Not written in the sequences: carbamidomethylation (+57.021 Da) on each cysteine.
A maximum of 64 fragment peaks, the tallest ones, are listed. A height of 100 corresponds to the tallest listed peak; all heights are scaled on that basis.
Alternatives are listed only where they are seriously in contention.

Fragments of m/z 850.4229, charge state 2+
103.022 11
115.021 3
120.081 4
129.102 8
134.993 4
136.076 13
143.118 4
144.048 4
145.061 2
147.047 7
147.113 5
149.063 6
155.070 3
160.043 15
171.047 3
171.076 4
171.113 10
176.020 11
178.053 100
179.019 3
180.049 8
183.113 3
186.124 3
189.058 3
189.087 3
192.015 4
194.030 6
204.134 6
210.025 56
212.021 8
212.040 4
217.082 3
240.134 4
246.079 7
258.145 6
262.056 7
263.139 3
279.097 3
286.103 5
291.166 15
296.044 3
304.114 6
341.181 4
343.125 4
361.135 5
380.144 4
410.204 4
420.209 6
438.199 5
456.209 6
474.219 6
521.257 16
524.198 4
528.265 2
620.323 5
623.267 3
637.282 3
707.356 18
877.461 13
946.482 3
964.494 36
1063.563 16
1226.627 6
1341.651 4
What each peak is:
y_1-H2O	129.102
immonium Y	136.076
a_2	143.118
y_1	147.113
b_2	171.113
y_2-H2O	186.124
y_2	204.134
b_3-H2O	240.134
b_3	258.145
internal STD-H2O	286.103
y_3	291.166
internal STD	304.114
b_4-H2O	341.181
internal GSTD	361.135
internal TDY	380.144
y_4	420.209
b_5-H2O	456.209
b_5	474.219
y_5	521.257
y_6	620.323
b_6	637.282
y_7	707.356
y_9	877.461
y_10-H2O	946.482
y_10	964.494
y_11	1063.563
y_12	1226.627
y_13	1341.651
Ranked matches:
- LGSTDYVSGISVTESGK 0.99
Modifications: none; Chemical formula: C72H118N18O29; Calculated monoisotopic mass: 1698.8312 Da; Observed mass: 1698.831 Da

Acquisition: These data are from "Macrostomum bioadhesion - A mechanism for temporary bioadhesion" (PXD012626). Material from Macrostomum lignano was analysed. The protease used was trypsin. MS instrument: Q Exactive | fragmentation: HCD.